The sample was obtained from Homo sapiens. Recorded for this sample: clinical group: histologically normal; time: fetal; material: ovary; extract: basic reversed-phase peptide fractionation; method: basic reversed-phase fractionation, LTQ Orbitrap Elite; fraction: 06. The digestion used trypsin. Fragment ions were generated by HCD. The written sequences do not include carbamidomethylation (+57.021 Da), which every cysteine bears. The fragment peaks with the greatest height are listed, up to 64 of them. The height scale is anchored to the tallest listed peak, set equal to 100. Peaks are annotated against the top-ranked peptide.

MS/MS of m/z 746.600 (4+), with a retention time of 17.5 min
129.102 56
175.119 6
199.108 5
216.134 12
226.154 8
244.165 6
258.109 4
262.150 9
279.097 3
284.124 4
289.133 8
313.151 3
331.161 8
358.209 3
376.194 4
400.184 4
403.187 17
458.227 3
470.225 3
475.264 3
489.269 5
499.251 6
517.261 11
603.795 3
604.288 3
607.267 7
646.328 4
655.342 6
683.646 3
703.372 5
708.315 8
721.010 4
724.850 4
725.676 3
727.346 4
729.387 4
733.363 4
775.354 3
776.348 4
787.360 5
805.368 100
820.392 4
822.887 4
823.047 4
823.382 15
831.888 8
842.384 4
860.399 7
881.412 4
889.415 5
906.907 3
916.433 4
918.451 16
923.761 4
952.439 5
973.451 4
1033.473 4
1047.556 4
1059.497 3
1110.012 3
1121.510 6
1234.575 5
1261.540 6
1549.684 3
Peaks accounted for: 805.368 (y(7)), 403.187 (y(7)(2+)), 918.451 (y(8)), 823.382 (b(16)-17(2+)), 216.134 (b(2)), 517.261 (b(5)), 262.150 (y(2)), 331.161 (b(3)), 708.315 (y(6)), 831.888 (b(16)(2+)), 226.154 (internal PK), 289.133 (internal CK), 607.267 (y(5)), 175.119 (y(1)), 499.251 (b(5)-18), 655.342 (internal PKEDGK), 889.415 (b(17)(2+)), 199.108 (b(2)-17), 489.269 (a(5)), 787.360 (y(7)-18), 822.887 (b(16)-18(2+)), 823.047 (y(22)(3+)), 400.184 (b(4)-18), 842.384 (y(15)(2+)), 1033.473 (b(19)(2+)), 470.225 (internal PKED), 906.907 (y(16)(2+)), 313.151 (b(3)-18), 603.795 (y(10)(2+))
Candidate: SKDSVPKEDGKESTSSDCKLPTSEESR
Confidence: very high, 99%
Modified residues: only the fixed ones | Intensity explained: 61% | Cleavages seen: 13 of 26 | Measured neutral mass: 2982.371 Da